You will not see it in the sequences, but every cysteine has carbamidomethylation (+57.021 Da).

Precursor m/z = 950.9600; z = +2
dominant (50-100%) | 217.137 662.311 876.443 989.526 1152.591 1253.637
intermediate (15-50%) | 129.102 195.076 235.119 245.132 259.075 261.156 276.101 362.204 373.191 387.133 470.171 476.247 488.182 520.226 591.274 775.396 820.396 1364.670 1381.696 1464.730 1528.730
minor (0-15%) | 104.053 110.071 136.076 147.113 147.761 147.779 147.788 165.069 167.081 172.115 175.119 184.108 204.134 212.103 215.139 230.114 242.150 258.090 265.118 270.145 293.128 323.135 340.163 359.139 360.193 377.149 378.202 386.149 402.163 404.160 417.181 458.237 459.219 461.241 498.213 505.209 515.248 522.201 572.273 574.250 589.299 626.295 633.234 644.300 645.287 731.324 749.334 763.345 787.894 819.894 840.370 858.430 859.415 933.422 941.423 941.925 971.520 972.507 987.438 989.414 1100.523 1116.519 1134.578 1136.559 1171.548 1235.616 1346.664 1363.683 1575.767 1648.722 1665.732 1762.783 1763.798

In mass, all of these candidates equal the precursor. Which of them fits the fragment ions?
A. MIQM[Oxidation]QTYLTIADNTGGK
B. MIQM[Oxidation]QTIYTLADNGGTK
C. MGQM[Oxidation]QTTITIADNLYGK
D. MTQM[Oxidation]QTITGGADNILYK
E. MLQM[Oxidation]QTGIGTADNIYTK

Answer: A
The b and y ions that match come to 18 for A, 15 for B, 2 for C, 1 for D and 9 for E.

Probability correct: 99%
What each peak is: 104.053 [M immonium], 129.102 [y1-H2O], 136.076 [Y immonium], 147.113 [y1], 204.134 [y2], 212.103 [int. QT-H2O], 215.139 [int. LT], 217.137 [a2], 230.114 [int. QT], 242.150 [int. IQ], 245.132 [b2], 261.156 [y3], 265.118 [int. TY], 276.101 [int. QM[Oxidation]], 359.139 [int. M[Oxidation]QT-H2O], 360.193 [int. TYL-H2O], 362.204 [y4], 373.191 [b3], 377.149 [int. M[Oxidation]QT], 378.202 [int. TYL], 402.163 [int. ADNT], 404.160 [int. QM[Oxidation]Q], 458.237 [y5-H2O], 459.219 [y5-NH3], 476.247 [y5], 505.209 [int. QM[Oxidation]QT], 520.226 [b4], 574.250 [y6-NH3], 591.274 [y6], 644.300 [y7-H2O], 645.287 [y7-NH3], 662.311 [y7], 731.324 [b6-H2O], 749.334 [b6], 775.396 [y8], 819.894 [y15-H2O++], 820.396 [y15-H2O++ iso1], 858.430 [y9-H2O], 859.415 [y9-NH3], 876.443 [y9], 971.520 [y10-H2O], 972.507 [y10-NH3], 989.526 [y10], 1134.578 [y11-H2O], 1152.591 [y11], 1235.616 [y12-H2O], 1253.637 [y12], 1363.683 [y13-H2O], 1364.670 [y13-NH3], 1381.696 [y13], 1464.730 [y14-CH4SO], 1528.730 [y14]